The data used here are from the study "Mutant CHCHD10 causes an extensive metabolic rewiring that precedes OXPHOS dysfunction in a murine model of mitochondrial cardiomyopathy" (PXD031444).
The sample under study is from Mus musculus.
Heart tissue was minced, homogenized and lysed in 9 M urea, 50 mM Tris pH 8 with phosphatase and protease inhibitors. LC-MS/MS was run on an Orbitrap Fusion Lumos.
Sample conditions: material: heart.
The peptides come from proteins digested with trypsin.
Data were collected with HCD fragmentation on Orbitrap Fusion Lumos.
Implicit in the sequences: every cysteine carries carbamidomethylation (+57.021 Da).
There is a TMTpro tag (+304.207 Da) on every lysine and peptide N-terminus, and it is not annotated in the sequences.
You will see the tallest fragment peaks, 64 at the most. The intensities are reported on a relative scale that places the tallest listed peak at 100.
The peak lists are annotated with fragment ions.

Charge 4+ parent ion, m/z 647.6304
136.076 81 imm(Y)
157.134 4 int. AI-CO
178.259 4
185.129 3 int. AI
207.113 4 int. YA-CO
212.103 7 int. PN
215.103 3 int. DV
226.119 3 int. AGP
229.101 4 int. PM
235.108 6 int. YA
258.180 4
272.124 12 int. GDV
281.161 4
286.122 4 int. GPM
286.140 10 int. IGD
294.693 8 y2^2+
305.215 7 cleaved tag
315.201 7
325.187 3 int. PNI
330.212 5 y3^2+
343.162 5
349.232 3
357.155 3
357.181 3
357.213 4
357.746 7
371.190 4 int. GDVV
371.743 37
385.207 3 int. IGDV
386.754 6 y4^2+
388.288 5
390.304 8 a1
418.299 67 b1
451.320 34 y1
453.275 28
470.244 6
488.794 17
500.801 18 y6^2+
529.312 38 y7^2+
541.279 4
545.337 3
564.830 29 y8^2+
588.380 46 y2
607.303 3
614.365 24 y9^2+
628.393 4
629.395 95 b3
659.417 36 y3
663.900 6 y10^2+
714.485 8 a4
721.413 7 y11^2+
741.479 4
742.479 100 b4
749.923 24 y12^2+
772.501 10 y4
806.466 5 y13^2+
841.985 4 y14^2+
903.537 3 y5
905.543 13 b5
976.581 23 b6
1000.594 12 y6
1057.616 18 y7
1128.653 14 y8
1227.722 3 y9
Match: IPNIYAIGDVVAGPMLAHK
Reliability: secure
Alternative assignments: none
Modified residues: only the fixed ones
Molecular formula: C107[13C]14H197N25[15N]4O30S
Calculated monoisotopic mass: 2586.4853 Da
Precursor error: +2.8 ppm
Explained intensity: 84%
Cleavages seen: 17 of 18
Protein's organism: Mus musculus
Precursor neutral mass: 2586.492 Da
Stretches of unproven order: P2-N3